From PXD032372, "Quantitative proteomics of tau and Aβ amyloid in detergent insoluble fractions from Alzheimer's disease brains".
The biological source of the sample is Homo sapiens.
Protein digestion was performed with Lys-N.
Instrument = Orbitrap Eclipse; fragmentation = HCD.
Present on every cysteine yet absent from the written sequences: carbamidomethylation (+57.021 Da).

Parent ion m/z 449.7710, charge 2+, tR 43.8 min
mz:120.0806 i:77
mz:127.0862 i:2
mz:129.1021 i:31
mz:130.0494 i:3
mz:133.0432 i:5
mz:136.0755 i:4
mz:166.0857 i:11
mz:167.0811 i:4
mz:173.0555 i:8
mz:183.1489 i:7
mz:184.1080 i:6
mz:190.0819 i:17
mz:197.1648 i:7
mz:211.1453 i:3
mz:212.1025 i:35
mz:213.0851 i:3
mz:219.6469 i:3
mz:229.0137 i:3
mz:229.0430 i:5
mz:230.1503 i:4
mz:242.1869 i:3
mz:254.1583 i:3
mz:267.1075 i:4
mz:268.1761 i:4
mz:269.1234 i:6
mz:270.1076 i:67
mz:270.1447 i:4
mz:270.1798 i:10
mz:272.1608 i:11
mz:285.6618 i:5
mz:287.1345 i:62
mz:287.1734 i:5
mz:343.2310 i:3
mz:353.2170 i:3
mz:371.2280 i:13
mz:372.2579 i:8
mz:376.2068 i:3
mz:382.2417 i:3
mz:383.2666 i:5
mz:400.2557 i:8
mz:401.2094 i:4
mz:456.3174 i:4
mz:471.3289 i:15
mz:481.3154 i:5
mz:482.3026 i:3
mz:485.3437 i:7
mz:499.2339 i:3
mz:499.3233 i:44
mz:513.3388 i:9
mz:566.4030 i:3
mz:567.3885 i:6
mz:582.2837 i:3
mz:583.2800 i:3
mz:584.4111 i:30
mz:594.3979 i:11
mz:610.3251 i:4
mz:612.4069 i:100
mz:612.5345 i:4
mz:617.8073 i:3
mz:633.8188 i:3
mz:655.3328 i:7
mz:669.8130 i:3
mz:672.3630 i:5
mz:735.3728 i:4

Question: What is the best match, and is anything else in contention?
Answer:
#1 KTGIVLPNG [99%]

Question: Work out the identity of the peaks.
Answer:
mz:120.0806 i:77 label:unknown
mz:127.0862 i:2 label:unknown
mz:129.1021 i:31 label:unknown
mz:130.0494 i:3 label:unknown
mz:133.0432 i:5 label:unknown
mz:136.0755 i:4 label:unknown
mz:166.0857 i:11 label:unknown
mz:167.0811 i:4 label:unknown
mz:173.0555 i:8 label:y2-NH3+
mz:183.1489 i:7 label:internal-LP-CO
mz:184.1080 i:6 label:internal-PN-CO
mz:190.0819 i:17 label:y2+
mz:197.1648 i:7 label:unknown
mz:211.1453 i:3 label:internal-LP
mz:212.1025 i:35 label:internal-PN
mz:213.0851 i:3 label:unknown
mz:219.6469 i:3 label:unknown
mz:229.0137 i:3 label:unknown
mz:229.0430 i:5 label:unknown
mz:230.1503 i:4 label:b2+
mz:242.1869 i:3 label:unknown
mz:254.1583 i:3 label:unknown
mz:267.1075 i:4 label:unknown
mz:268.1761 i:4 label:unknown
mz:269.1234 i:6 label:y3-H2O+
mz:270.1076 i:67 label:y3-NH3+
mz:270.1447 i:4 label:b3-NH3+
mz:270.1798 i:10 label:internal-GIV
mz:272.1608 i:11 label:internal-TGI
mz:285.6618 i:5 label:unknown
mz:287.1345 i:62 label:y3+
mz:287.1734 i:5 label:b3+
mz:343.2310 i:3 label:unknown
mz:353.2170 i:3 label:unknown
mz:371.2280 i:13 label:internal-TGIV
mz:372.2579 i:8 label:a4+
mz:376.2068 i:3 label:unknown
mz:382.2417 i:3 label:b4-H2O+
mz:383.2666 i:5 label:internal-GIVL
mz:400.2557 i:8 label:b4+
mz:401.2094 i:4 label:unknown
mz:456.3174 i:4 label:unknown
mz:471.3289 i:15 label:a5+
mz:481.3154 i:5 label:b5-H2O+
mz:482.3026 i:3 label:unknown
mz:485.3437 i:7 label:unknown
mz:499.2339 i:3 label:unknown
mz:499.3233 i:44 label:b5+
mz:513.3388 i:9 label:unknown
mz:566.4030 i:3 label:unknown
mz:567.3885 i:6 label:unknown
mz:582.2837 i:3 label:unknown
mz:583.2800 i:3 label:unknown
mz:584.4111 i:30 label:a6+
mz:594.3979 i:11 label:b6-H2O+
mz:610.3251 i:4 label:unknown
mz:612.4069 i:100 label:b6+
mz:612.5345 i:4 label:unknown
mz:617.8073 i:3 label:unknown
mz:633.8188 i:3 label:unknown
mz:655.3328 i:7 label:unknown
mz:669.8130 i:3 label:unknown
mz:672.3630 i:5 label:unknown
mz:735.3728 i:4 label:unknown